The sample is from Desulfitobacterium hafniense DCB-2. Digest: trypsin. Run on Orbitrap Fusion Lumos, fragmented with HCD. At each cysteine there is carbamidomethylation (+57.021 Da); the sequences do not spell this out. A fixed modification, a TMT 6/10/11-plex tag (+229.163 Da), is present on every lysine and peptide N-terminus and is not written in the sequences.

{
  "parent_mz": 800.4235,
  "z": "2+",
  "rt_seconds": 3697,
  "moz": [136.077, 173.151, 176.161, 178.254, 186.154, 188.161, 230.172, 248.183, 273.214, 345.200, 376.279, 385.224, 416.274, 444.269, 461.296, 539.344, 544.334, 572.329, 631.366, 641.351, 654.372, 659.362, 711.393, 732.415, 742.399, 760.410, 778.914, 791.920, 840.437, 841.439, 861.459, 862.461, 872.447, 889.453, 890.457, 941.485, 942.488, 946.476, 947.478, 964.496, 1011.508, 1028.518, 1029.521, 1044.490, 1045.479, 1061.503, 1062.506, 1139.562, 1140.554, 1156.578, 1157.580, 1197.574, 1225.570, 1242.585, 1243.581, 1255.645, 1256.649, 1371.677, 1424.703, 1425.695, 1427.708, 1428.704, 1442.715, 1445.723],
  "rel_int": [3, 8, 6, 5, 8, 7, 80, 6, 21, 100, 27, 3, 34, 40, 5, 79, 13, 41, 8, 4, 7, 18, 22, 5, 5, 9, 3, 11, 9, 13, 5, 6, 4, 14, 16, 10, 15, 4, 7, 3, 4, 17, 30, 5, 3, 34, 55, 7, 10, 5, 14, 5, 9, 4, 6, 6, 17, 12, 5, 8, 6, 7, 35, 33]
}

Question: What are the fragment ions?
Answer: imm Y = 136.077 | intact tag = 230.172 | b1 = 345.200 | y1 = 376.279 | a2 = 416.274 | b2 = 444.269 | y2 = 539.344 | a3 = 544.334 | b3 = 572.329 | a4 = 631.366 | b4-18 = 641.351 | y3 = 654.372 | b4 = 659.362 | y4 = 711.393 | a5 = 732.415 | b5-18 = 742.399 | b5 = 760.410 | y5 = 840.437 | a6 = 861.459 | b6 = 889.453 | y6 = 941.485 | b7 = 946.476 | y7 = 1028.518 | b8 = 1061.503 | y8 = 1156.578 | y9 = 1255.645

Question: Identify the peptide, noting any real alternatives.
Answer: DVQSTEGDYK
Match confidence: near certain
Other possibilities: none

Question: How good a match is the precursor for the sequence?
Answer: Referenced to the computed m/z of 800.4170, the error is +8.2 ppm.

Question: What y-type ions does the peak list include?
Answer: y1, y2, y3, y4, y5, y6, y7, y8 and y9.

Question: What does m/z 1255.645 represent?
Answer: m/z 1255.645 corresponds to y9, i.e. the last 9 residues (VQSTEGDYK), charge 1+.

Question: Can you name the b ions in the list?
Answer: b1, b2, b3, b4, b5, b6, b7 and b8.